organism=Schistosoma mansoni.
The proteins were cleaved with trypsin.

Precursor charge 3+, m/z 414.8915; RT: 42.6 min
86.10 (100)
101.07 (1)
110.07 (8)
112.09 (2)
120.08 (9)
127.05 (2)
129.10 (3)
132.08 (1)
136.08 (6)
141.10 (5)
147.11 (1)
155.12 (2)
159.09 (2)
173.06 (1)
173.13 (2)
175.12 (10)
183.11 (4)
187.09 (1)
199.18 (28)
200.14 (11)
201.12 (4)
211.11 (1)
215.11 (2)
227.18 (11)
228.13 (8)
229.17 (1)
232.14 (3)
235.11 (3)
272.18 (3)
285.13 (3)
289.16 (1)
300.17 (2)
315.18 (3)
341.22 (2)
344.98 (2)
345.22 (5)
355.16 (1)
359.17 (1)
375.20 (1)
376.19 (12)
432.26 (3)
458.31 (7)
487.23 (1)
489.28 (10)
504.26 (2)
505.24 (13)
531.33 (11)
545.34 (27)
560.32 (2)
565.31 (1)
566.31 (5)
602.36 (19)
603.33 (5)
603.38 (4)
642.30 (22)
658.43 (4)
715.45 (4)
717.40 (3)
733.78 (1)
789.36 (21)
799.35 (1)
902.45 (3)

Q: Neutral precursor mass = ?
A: 1241.653 Da, calculated as (m/z − 1.00728) × 3.

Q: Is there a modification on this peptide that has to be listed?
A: No reportable modification.

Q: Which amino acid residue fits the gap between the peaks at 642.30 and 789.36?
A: The gap equals 147.06 and corresponds to phenylalanine (F), which has a residue mass of 147.07.

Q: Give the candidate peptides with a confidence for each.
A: LINLFHESNR
Assignment confidence: 0.99
Lower-ranked matches: none found

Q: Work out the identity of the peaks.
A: 86.10 Imm-L/I | 110.07 Imm-H | 112.09 Imm-R-NH3 | 120.08 Imm-F | 175.12 y1 | 199.18 a2 | 200.14 internal IN-CO | 227.18 b2 | 228.13 internal IN | 285.13 internal FH | 289.16 y2 | 341.22 b3 | 359.17 y3-NH3 | 375.20 internal NLF | 376.19 y3 | 487.23 y4-H2O | 505.24 y4 | 642.30 y5 | 789.36 y6 | 902.45 y7